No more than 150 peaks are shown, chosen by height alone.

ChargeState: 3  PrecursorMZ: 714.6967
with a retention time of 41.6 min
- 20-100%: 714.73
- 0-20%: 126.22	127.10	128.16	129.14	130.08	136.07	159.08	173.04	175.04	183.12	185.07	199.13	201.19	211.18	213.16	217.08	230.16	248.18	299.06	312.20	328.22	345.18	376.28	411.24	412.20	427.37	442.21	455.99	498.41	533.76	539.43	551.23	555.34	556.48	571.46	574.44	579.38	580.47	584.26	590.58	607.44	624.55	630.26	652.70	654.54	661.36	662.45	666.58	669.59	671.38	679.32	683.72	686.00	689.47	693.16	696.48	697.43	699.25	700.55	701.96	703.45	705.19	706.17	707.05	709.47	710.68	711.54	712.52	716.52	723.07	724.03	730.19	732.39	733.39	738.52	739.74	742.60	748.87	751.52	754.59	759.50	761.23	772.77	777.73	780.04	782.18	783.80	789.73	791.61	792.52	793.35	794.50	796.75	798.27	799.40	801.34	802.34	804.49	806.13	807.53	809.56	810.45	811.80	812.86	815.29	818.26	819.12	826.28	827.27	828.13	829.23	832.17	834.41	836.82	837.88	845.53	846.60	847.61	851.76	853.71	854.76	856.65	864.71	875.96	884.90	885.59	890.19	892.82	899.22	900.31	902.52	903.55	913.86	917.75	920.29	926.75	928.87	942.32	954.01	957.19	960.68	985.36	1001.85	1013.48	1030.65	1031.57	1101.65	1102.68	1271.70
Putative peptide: GDSGGPLLCAGIAQGIASYVHR
Match confidence: very high, 99%
Mods: none | Theoretical neutral mass: 2141.0688 Da | Mass error: -0.2 ppm | Share of listed intensity explained: 21% | Order not shown by the fragments: G1-D2, C9-A10, G11-I12
Peak identities: 136.07 = imm. Y, 173.04 = b2, 175.04 = y1, 312.20 = y2, 411.24 = y3, 574.44 = y4, 584.26 = b7, 661.36 = y5, 662.45 = y5 isotope, 697.43 = b8, 706.17 = b16++, 732.39 = y6, 733.39 = y6 isotope, 780.04 = y15++, 836.82 = y16++, 845.53 = y7, 884.90 = y17++, 902.52 = y8, 903.55 = y8 isotope, 942.32 = y19++, 1030.65 = y9, 1031.57 = y9 isotope, 1101.65 = y10, 1102.68 = y10 isotope, 1271.70 = y12

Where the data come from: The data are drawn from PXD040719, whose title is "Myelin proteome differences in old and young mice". Taxon: Mus musculus. Sample conditions: strain: C57BL/6J; material: sciatic nerve myelin fraction (pooled nerves); extract: myelin isolated by sucrose gradient ultracentrifugation. Proteolysis: trypsin. Which instrument and fragmentation? Orbitrap Fusion Lumos and HCD. MS2 resolution: low (0.5 m/z tolerance).